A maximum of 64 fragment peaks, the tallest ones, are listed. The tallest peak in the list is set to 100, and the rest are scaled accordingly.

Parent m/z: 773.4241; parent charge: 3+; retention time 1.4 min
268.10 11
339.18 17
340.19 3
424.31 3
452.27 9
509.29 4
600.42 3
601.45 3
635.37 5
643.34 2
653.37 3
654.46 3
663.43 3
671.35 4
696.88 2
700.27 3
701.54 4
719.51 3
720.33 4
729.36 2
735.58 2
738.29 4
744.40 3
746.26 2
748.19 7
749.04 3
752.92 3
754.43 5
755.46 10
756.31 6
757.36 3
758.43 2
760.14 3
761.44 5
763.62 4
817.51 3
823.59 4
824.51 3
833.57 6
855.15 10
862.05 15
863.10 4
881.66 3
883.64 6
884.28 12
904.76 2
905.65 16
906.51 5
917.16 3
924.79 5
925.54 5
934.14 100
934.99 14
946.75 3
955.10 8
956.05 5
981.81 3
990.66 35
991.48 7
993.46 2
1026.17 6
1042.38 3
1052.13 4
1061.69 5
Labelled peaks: b3 at 268.10 | b4 at 339.18 | b5 at 452.27 | b6 at 509.29 | y12++ at 663.43 | b10 at 823.59 | y16++ at 833.57 | y17++ at 862.05 | b19-H2O++ at 884.28 | y18++ at 905.65 | y19++ at 934.14 | y20++ at 990.66 | b12 at 993.46 | y21++ at 1026.17 | y9 at 1042.38 | y22++ at 1061.69
Rank 1: (+26)-IGAAIGSGIGGLGLIEENHSSLVK
Assignment confidence: about even, 40%
Neutral mass: 2317.250 Da

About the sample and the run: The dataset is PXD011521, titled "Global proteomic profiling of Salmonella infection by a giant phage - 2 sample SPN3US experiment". Digested with trypsin. Spectra from LTQ Orbitrap Velos. Fragment tolerance: 0.5 m/z.